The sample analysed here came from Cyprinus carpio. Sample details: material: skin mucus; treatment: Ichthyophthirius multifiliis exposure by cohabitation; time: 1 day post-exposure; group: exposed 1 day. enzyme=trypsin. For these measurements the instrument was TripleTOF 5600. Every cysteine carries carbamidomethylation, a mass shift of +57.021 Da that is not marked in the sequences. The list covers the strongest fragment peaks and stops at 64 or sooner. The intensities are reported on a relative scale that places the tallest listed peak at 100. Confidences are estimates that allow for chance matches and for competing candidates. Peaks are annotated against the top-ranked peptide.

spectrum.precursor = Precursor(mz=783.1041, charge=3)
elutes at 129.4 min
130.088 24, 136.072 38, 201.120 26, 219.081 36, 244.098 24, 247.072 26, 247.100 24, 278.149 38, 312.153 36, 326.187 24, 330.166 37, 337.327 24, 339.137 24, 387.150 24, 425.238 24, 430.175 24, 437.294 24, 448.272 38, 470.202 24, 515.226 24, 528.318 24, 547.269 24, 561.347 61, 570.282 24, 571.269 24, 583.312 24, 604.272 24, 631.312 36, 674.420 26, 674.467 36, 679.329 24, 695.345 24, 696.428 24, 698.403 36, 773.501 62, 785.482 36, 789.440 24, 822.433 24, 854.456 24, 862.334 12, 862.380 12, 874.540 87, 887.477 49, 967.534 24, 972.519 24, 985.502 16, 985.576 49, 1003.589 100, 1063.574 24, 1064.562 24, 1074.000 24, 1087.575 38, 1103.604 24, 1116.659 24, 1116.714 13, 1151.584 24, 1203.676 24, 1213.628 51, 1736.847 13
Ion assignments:
y2: 278.149
y5: 561.347
y6: 674.420
y7: 773.501
y8: 874.540
y9: 1003.589
y10: 1116.659
b2: 247.072
b6: 631.312
b9: 887.477
b11: 1087.575
y1-NH3: 130.088
y9-H2O: 985.576
b13-H2O: 1213.628
a2: 219.081
int(SLE-H2O): 312.153
int(SLE): 330.166
Best hit: DMISALKGALSGSLETVILGLMK 0.99
Monoisotopic mass: 2346.2902 Da
Precursor mass error: +0.1 ppm
Share of listed intensity explained: 43%
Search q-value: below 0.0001
Residues whose order the peaks leave open: D1-M2, I3-L6, K7-A9, L10-S11, G12-S13, L19-L21, M22-K23